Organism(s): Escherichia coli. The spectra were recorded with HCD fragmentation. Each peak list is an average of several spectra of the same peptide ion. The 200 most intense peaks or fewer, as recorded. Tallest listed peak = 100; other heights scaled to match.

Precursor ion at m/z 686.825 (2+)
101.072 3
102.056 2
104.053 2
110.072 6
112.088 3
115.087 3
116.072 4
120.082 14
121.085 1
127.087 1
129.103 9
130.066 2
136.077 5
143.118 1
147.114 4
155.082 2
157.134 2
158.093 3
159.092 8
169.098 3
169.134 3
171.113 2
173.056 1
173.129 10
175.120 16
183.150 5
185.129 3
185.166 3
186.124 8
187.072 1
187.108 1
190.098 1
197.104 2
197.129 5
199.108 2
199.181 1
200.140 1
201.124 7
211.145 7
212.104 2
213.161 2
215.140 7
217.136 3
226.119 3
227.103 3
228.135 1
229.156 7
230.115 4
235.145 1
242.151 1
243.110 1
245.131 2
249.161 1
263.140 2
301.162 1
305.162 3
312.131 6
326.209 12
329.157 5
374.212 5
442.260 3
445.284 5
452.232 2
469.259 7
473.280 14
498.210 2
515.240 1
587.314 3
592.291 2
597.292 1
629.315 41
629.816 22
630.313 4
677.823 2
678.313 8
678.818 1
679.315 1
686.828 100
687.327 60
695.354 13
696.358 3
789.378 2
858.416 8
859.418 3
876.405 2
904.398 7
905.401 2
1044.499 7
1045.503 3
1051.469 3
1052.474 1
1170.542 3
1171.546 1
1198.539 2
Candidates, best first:
  DGRWYPEFFR	99%
Theoretical neutral mass: 1371.6360 Da; Matched intensity: 66%; Organism: Escherichia coli; Stretches of unproven order: P6-E7
Fragment annotation:
parent^2	686.828
parent^2 M+1	687.327
y9^2	629.315
y9^2 M+1	629.816
y1	175.120
imm F	120.082
y5	695.354
y6	858.416
imm W	159.092
y7	1044.499
b7	904.398
y3	469.259
b3-NH3	312.131
b3	329.157
imm Y	136.077
y9^2 M+2	630.313
y7 M+1	1045.503
b8	1051.469
y5 M+1	696.358
y2-NH3	305.162
y1-NH3	158.093
internal PE	227.103
y6 M+1	859.418
imm R-NH3	112.088
a9	1170.542
parent-H2O^2	677.823
b7 M+1	905.401
imm E	102.056
internal PE-CO	199.108
a7	876.405
b9	1198.539
y8-NH3^2	592.291
b4-NH3	498.210
y3-NH3	452.232
b8 M+1	1052.474
a9 M+1	1171.546
b2	173.056
b4	515.240
a3	301.162
imm F M+1	121.085